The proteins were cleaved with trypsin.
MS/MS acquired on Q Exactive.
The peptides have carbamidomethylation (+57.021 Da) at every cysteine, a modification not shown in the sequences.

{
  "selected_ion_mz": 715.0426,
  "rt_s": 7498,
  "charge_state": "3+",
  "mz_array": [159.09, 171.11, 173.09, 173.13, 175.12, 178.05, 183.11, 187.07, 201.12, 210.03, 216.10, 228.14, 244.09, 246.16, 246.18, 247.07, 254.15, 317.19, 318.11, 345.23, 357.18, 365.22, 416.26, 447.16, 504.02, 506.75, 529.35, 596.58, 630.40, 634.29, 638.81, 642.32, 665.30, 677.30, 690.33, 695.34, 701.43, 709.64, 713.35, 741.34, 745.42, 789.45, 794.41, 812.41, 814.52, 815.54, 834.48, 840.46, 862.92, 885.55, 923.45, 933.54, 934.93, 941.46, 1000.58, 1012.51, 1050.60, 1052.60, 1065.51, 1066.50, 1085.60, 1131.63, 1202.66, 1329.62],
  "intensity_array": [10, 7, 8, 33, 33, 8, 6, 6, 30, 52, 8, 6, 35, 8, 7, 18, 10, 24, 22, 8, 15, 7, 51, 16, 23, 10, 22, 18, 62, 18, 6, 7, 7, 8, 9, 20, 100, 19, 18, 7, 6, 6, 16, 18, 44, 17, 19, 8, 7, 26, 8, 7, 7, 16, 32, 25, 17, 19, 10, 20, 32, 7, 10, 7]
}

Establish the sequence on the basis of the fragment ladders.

Neutral mass 2142.106 Da (precursor m/z 715.0426, 3+).

Reading from the C-terminal end, the y series starts at water plus a proton (19.018):
y1 175.12: +156.10 = R
y2 246.16: +71.04 = A
y3 317.19: +71.03 = A
y4 416.26: +99.07 = V
y5 529.35: +113.09 = L/I
y6 630.40: +101.05 = T
y7 701.43: +71.03 = A
y8 814.52: +113.09 = L/I
y9 885.55: +71.03 = A
y10 1000.58: +115.03 = D
y11 1131.63: +131.05 = M
y12 1202.66: +71.03 = A
Final y -> MH+: 940.45 = an unresolved gap

Starting from a proton (1.007), the b series reads from the N-terminus:
b2 201.12: +200.11 = maybe L/I + S, or T + V; order not shown
b 642.32: +441.20 = an unresolved gap
b 713.35: +71.03 = A
b 812.41: +99.06 = V
b 941.46: +129.05 = E
b 1012.51: +71.05 = A
b 1329.62: +317.11 = maybe M + W; order not shown

From these steps alone: [200.11][441.20]AVEAMDALATLVAAR. Leu and Ile weigh the same, so both are written L.

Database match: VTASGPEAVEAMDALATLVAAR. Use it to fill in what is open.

The gap of 200.11 is VT, calculated 200.116.
The gap of 441.20 is ASGPE, calculated 441.186.
Peptide mass: 2142.099 Da (calculated).

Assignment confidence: near certain, 99%
Marked peaks:
internal AV	171.11
internal TA	173.09
a2+	173.13
y1+	175.12
b2-H2O+	183.11
internal DA	187.07
b2+	201.12
internal ASG	216.10
y2+	246.16
internal MD	247.07
b3-H2O+	254.15
y3+	317.19
internal AMD	318.11
y4+	416.26
internal EAMD	447.16
y5+	529.35
y6+	630.40
b7+	642.32
b8-H2O+	695.34
y7+	701.43
b8+	713.35
b9-H2O+	794.41
b9+	812.41
y8+	814.52
y9+	885.55
b10-H2O+	923.45
b10+	941.46
y10+	1000.58
b11+	1012.51
y11+	1131.63
y12+	1202.66
b14+	1329.62